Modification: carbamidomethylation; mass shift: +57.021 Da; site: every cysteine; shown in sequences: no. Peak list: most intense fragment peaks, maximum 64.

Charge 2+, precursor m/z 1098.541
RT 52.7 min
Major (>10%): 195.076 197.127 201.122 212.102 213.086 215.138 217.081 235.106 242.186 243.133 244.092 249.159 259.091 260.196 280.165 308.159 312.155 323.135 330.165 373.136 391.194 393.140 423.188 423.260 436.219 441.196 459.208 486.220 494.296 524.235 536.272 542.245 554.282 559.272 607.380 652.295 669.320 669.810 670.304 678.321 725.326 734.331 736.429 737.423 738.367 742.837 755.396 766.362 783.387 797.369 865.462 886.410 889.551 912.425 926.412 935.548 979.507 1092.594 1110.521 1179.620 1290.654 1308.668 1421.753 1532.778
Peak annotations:
  783.387 b7-CH4SO
  542.245 b5-CH4SO
  670.304 b6-CH4SO
  494.296 y4
  423.260 y3
  260.196 y2
  312.155 b3-H2O
  607.380 y5
  217.081 b2
  330.165 b3
  736.429 y6
  441.196 b4-H2O
  979.507 y8
  373.136 NEE internal
  459.208 b4
  912.425 b8-CH4SO
  1092.594 y9
  242.186 y2-H2O
  865.462 y7
  486.220 LNEE internal
Interpretation: TDLEM[Oxidation]QIEQLNEELAYLK
P(correct): 0.99
Not ruled out: n/a
PTMs: oxidation on M5; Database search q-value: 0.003; Neutral mass: 2195.067 Da

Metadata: Experimental condition: genotype: wild type. Digestion of the proteins employed trypsin. Precursor fragmentation: HCD.